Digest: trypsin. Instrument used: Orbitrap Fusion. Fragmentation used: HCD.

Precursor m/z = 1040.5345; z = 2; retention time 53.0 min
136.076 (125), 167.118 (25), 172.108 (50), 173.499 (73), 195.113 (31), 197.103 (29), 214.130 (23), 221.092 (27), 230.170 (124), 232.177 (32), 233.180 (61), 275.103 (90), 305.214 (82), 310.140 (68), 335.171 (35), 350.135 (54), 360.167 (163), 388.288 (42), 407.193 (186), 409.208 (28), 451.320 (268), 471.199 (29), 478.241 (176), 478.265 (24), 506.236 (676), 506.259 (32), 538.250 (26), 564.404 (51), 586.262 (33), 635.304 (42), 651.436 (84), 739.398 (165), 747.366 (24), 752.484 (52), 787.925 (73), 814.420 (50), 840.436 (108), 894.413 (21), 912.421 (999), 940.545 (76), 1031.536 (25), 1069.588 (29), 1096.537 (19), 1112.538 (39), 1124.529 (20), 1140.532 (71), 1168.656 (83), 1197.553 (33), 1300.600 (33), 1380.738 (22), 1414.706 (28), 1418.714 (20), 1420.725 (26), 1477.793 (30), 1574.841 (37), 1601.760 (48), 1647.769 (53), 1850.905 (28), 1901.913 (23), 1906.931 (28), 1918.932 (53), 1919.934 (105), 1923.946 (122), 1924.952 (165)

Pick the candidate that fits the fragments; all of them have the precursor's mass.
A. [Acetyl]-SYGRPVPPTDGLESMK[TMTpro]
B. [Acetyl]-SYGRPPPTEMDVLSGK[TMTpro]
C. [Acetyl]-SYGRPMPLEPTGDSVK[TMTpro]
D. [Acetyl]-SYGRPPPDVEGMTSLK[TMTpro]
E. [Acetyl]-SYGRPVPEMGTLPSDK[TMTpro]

D
How many b and y ions match? 8 for A, 8 for B, 7 for C, 17 for D and 7 for E.

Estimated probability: 99%
Fragment annotation: immonium Y 136.076; internal PP-CO 167.118; internal PP 195.113; internal GR 214.130; internal YG 221.092; b2-H2O 275.103; cleaved tag 305.214; internal PPD 310.140; b3 350.135; internal PPPD 407.193; internal PPDV 409.208; y1 451.320; a4 478.241; b4 506.236; internal PPPDV 506.259; internal PPDVE 538.250; y2 564.404; b5-NH3 586.262; internal PPPDVE 635.304; y3 651.436; y11++ 739.398; y4 752.484; y12++ 787.925; b8-H2O 894.413; b8 912.421; y6 940.545; precursor-H2O++ 1031.536; y7 1069.588; a10 1112.538; b10 1140.532; y8 1168.656; b11 1197.553; y10 1380.738; y11 1477.793; y12 1574.841